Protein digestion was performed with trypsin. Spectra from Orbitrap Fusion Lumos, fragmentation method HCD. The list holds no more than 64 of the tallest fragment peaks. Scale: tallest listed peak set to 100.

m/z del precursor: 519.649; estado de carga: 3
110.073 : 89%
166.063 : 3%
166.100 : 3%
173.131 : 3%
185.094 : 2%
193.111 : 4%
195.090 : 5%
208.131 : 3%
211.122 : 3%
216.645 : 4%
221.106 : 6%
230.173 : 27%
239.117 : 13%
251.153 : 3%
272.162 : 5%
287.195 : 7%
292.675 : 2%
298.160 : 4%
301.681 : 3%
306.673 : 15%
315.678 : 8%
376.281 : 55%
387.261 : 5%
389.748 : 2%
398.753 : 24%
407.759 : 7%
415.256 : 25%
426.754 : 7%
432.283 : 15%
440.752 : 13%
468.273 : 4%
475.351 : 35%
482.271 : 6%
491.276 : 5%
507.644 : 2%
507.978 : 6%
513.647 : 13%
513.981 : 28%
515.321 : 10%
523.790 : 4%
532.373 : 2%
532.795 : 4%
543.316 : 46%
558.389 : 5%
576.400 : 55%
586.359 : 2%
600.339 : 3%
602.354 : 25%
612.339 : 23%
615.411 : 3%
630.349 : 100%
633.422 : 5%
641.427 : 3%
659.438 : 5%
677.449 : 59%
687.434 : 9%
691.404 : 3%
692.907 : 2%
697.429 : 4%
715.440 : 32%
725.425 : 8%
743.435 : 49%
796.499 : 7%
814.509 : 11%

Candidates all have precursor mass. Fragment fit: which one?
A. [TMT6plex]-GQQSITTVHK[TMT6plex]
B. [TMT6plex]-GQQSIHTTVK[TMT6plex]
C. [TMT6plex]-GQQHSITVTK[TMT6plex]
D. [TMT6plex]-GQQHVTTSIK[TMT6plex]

It's B: [TMT6plex]-GQQSIHTTVK[TMT6plex].

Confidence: high, 99%
Ion assignments: immonium H 110.07; int. HT-CO 211.12; int. HT-H2O 221.11; intact tag 230.17; int. HT 239.12; int. IH 251.15; b1 287.20; y1 376.28; a2 387.26; y5-H2O 2+ 398.75; y5 2+ 407.76; b2 415.26; b6 2+ 440.75; y2 475.35; b7-H2O 2+ 482.27; b7 2+ 491.28; precursor-H2O 3+ 513.65; a3 515.32; b8-H2O 2+ 532.80; b3 543.32; y3-H2O 558.39; y3 576.40; a4 602.35; b4-H2O 612.34; b4 630.35; y4-H2O 659.44; y4 677.45; a5 715.44; b5-H2O 725.43; b5 743.44; y5-H2O 796.50; y5 814.51